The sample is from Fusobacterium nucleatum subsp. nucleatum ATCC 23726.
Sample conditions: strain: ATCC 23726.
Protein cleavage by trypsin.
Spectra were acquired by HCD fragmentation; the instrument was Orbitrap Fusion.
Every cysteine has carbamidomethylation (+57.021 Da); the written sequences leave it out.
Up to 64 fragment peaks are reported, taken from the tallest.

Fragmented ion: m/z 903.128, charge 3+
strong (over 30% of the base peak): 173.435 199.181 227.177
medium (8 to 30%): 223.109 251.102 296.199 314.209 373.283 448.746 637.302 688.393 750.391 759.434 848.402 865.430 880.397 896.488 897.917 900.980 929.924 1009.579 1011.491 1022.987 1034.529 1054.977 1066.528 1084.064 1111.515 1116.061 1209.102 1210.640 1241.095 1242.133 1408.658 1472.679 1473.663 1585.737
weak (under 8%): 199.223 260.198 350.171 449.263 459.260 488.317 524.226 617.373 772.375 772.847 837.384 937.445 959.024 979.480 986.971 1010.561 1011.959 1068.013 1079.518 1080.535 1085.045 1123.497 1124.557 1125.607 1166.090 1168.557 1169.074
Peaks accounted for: 260.20 y2; 373.28 y3; 488.32 y4; 688.39 y6; 759.43 y7; 896.49 y8; 448.75 y8^2; 1009.58 y9; 900.98 y15^2; 1066.53 y18^2; 1116.06 y19^2; 1241.10 y21^2; 227.18 b2; 314.21 b3; 1034.53 y18-CH4SO^2; 1084.06 y19-CH4SO^2; 1209.10 y21-CH4SO^2; 296.20 b3-H2O; 459.26 b4-H2O; 199.18 a2; 223.11 internal SY-CO; 251.10 internal SY; 350.17 internal SYV
Top candidate: IISYVSEDRPM[+15.9949]YIDIHAAEDLIK (0.99)
PTMs: oxidation on M11
Calculated mass: 2706.3575 Da
Matched intensity: 52%
Cleavages seen: 12 of 22
Protein match: Histidine ammonia-lyase 1 (hutH1, Q8RFC2)
Protein positions: 477-499
Organism: Fusobacterium nucleatum
Measured neutral mass: 2706.362 Da
Order not fixed by the main ion series: S6-D8, R9-D14, A18-E19, I22-K23